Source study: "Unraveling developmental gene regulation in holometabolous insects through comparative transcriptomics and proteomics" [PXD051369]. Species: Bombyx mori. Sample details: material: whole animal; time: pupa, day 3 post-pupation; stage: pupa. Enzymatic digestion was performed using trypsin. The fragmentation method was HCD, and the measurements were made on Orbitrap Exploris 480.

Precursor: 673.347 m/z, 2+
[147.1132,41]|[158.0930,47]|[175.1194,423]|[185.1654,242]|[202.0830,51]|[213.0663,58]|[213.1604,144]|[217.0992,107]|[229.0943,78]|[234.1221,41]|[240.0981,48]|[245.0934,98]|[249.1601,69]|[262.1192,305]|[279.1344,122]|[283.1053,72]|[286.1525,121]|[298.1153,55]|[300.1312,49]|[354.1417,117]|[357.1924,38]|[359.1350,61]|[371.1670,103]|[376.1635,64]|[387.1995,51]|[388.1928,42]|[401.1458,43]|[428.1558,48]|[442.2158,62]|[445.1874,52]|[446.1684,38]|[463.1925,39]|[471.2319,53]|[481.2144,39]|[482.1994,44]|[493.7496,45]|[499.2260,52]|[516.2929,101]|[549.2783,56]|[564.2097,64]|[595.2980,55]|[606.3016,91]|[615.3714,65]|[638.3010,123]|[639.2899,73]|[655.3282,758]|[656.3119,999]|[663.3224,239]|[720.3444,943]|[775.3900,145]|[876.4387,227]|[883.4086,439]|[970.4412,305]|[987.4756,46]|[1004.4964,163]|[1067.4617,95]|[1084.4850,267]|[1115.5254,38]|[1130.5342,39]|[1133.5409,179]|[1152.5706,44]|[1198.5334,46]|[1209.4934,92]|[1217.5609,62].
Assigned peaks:
mz,ion
158.0930,y1-NH3
175.1194,y1
185.1654,a2
213.1604,b2
493.7496,y8-H2O^2+
516.2929,y4
775.3900,y6
876.4387,y7
987.4756,y8-NH3
1004.4964,y8
1115.5254,y9-H2O
1133.5409,y9
Match: VLEQTC[Carbamidomethyl]VNQVR [99%]
Molecular formula: C55H96N18O19S
Theoretical neutral mass: 1344.6820 Da
Explained intensity: 20%
Cleavages seen: 6 of 10
From protein: Maestro heat-like repeat-containing protein family member 1 (A0A8R2LUN3)
Residues: 71-81
Organism: Bombyx mori
Order taken from the database: V1-L2, C6-V7, N8-V10